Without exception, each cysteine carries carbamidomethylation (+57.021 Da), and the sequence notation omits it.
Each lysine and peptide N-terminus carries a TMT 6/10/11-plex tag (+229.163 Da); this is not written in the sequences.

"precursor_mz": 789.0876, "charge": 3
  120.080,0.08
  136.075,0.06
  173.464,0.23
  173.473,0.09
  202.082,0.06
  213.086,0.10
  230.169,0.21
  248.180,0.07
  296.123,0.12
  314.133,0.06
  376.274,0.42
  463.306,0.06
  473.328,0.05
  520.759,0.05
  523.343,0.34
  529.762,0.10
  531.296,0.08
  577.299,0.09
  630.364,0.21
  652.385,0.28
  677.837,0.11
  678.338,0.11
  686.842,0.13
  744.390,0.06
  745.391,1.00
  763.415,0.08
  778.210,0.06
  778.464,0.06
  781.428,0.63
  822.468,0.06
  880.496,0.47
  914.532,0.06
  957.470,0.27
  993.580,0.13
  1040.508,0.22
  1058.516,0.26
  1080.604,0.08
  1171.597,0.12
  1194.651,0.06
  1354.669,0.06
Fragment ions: y1 at 376.27, y2 at 523.34, y3 at 652.39, y4 at 781.43, y5 at 880.50, y6 at 993.58, y7 at 1080.60, y8 at 1194.65, b3 at 531.30, b4 at 630.36, b5 at 745.39, b7 at 957.47, b8 at 1058.52, b9 at 1171.60, y4-H2O at 763.42, b8-H2O at 1040.51, b11-H2O at 1354.67, int(NS) at 202.08, int(DP) at 213.09, int(PDT-H2O) at 296.12, int(PDT) at 314.13, imm F at 120.08, whole tag at 230.17
Best hit: SDVVDPDTLNSLVEEFK
Posterior probability: 0.99
Mods: only the fixed ones
Elemental formula: C99[13C]8H171N21[15N]2O36
Monoisotopic mass: 2364.2466 Da
Matched intensity: 78%
Backbone bonds with an ion: 13 of 16
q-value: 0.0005
Source protein: Mitochondrial GTPase mss1-like protein (CTHT_0061680, G0SFD7)
Taxon: Chaetomium thermophilum
Measured neutral mass: 2364.241 Da

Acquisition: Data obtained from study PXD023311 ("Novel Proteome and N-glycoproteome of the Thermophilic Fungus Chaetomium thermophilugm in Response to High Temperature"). Sample species: Thermochaetoides thermophila. Sample conditions: strain: CGMCC 3.17990; material: mycelium; medium: CCM medium; time: 3 days growth; temperature: 30, 50 and 55 °C mixed in one TMT set; fraction: 11. Peptides were generated by digestion with trypsin. Spectra from Q Exactive Plus, fragmentation method HCD.